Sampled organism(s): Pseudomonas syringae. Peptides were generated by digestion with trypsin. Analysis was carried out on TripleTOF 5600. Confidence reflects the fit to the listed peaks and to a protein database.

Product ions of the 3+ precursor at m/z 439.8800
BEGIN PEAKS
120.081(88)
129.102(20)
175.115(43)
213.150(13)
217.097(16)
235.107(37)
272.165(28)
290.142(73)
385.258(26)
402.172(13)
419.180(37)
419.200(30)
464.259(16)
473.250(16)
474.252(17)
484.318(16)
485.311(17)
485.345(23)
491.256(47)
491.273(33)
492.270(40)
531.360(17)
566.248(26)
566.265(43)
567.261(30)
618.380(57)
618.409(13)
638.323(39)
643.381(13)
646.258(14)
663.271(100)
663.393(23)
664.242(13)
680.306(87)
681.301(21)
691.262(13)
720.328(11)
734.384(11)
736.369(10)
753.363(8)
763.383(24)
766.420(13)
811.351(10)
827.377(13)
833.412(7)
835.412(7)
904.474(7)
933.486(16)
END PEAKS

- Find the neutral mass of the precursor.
  In daltons, 1316.618, from (m/z − 1.00728) × 3.

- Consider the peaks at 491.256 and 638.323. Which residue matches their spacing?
  The residue matching the gap of 147.067 is phenylalanine (F), residue mass 147.068.

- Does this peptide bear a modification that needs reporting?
  No, there is none to report.

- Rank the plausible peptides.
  {"KFGSAFNFEDR": 0.99}

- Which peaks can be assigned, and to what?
  175.12 = y1+, 290.14 = y2+, 419.18 = y3+, 566.27 = y4+, 680.31 = y5+, 827.38 = y6+, 491.26 = b5+, 638.32 = b6+, 663.27 = y5-NH3+, 473.25 = b5-H2O+, 120.08 = imm. F

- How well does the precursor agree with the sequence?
  Taking 439.8789 as the calculated m/z, the error equals +2.4 ppm.

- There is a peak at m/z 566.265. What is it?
  m/z 566.265 is identified as y4+, representing the last 4 residues (FEDR), charge 1+.

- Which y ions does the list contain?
  y1, y2, y3, y4, y5 and y6.